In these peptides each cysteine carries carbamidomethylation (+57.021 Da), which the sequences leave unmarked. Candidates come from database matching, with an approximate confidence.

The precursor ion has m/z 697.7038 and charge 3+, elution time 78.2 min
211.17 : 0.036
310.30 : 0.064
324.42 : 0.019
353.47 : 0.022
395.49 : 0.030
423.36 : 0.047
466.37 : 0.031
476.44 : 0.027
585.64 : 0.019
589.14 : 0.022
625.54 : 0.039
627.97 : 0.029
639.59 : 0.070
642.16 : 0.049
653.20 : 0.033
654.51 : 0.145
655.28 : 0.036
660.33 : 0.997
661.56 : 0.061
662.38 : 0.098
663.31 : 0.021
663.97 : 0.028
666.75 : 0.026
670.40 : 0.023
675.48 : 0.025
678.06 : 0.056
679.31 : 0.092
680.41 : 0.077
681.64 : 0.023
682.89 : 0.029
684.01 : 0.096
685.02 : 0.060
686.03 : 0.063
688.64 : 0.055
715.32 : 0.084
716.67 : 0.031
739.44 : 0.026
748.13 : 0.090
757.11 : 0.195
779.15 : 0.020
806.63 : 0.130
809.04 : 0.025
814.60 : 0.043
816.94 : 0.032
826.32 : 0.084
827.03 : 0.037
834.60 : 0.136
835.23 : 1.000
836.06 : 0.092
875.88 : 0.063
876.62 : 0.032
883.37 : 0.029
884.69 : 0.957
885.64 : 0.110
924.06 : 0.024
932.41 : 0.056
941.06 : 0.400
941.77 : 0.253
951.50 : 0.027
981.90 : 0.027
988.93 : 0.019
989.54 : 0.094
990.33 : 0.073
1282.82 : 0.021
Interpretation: IPIVGVETNGCHVFNTSLK[Label:13C(6)] [98%]
Modified residues: a heavy SILAC label on K19
Chemical formula: C86[13C]6H149N25O28S
Cleavages seen: 10 of 18
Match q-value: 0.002
Observed mass: 2090.090 Da
Order not fixed by the main ion series: E7-T8, N9-C11, F14-K19
Labelled peaks: b2 at 211.17, b3 at 324.42, b4 at 423.36, y8 2+ at 476.44, b12 2+ at 639.59, y18 3+ at 660.33, y6 at 715.32, y13-H2O 2+ at 748.13, y13 2+ at 757.11, y14 2+ at 806.63, y7 at 814.60, y15-H2O 2+ or y15-NH3 2+ at 826.32, y15 2+ at 835.23, y16 2+ at 884.69, y17 2+ at 941.06, y8 at 951.50, y18 2+ at 989.54, y11 at 1282.82

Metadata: The sample was obtained from Saccharomyces cerevisiae. The sample: material: mother cells; treatment: alpha-factor synchronization; time: one cell cycle after G1 release; fraction: fraction 16. Proteins were proteolysed with trypsin. The measurements were made on LTQ Orbitrap. MS2 resolution: low (0.5 m/z tolerance).